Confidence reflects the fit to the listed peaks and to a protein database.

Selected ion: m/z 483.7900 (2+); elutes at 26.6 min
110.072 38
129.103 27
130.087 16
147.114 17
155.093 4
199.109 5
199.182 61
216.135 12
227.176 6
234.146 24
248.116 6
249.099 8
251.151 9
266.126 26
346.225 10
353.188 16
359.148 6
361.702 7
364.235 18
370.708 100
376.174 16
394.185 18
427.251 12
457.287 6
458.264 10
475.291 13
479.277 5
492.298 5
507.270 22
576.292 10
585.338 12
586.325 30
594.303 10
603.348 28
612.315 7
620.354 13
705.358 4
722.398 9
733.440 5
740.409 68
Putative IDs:
1. LIHQQLSK (confidence 0.99)
Formula: C43H75N13O12; Calculated mass: 965.5658 Da; Error: -0.4 ppm; Matched intensity: 86%; Backbone bonds with an ion: 7 of 7; Species: Homo sapiens; Order taken from the database: none
Fragment matches: y1 = 147.114, y2 = 234.146, y4 = 475.291, y5 = 603.348, y6 = 740.409, y6^2+ = 370.708, y7^2+ = 427.251, b2 = 227.176, b3 = 364.235, b4 = 492.298, b5 = 620.354, b6 = 733.440, y1-H2O = 129.103, y1-NH3 = 130.087, y2-H2O = 216.135, y4-NH3 = 458.264, y5-H2O = 585.338, y5-NH3 = 586.325, y6-H2O = 722.398, y6-H2O^2+ = 361.702, b3-H2O = 346.225, a2 = 199.182, internal IH = 251.151, internal HQ = 266.126, internal HQQ = 394.185, internal IHQQ = 507.270, Imm-H = 110.072

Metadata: This sample is of Homo sapiens origin. For these spectra the fragmentation method was HCD.